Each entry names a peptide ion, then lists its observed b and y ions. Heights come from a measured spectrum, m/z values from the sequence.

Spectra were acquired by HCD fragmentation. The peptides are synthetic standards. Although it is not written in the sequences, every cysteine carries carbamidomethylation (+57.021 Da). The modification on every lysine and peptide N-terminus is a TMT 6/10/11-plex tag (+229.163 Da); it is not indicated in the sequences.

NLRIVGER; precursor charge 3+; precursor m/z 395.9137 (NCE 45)
175.119[1.00] "y_1"
181.095[0.02] "y_3^2"
304.162[0.02] "y_2"
307.203[0.26] "b_3^2"
344.213[0.76] "b_1"
361.183[0.28] "y_3"
413.279[0.02] "b_5^2"
441.790[0.02] "b_6^2"
457.297[0.26] "b_2"
460.251[0.27] "y_4"
573.336[0.20] "y_5"

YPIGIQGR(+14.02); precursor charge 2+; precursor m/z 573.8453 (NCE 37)
189.135[0.22] "y_1"
246.156[0.04] "y_2"
374.215[0.03] "y_3"
377.732[0.03] "y_7^2"
393.234[0.67] "b_1"
487.299[0.02] "y_4"
490.286[0.04] "b_2"
544.320[0.14] "y_5"
603.370[0.09] "b_3"
657.404[0.08] "y_6"
660.392[0.32] "b_4"
754.457[1.00] "y_7"
773.476[0.14] "b_5"
901.534[0.08] "b_6"
958.556[0.05] "b_7"

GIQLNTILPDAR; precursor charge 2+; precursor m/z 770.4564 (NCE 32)
175.119[0.08] "y_1"
246.156[1.00] "y_2"
287.192[0.06] "b_1"
400.276[0.09] "b_2"
458.236[0.08] "y_4"
528.334[0.12] "b_3"
571.320[0.04] "y_5"
641.418[0.07] "b_4"
684.404[0.02] "y_6"
755.461[0.07] "b_5"
785.452[0.03] "y_7"
856.509[0.11] "b_6"
899.495[0.05] "y_8"
969.593[0.13] "b_7"
1012.579[0.04] "y_9"
1082.677[0.15] "b_8"
1140.637[0.05] "y_10"
1253.721[0.01] "y_11"
1294.757[0.23] "b_10"
1365.794[0.02] "b_11"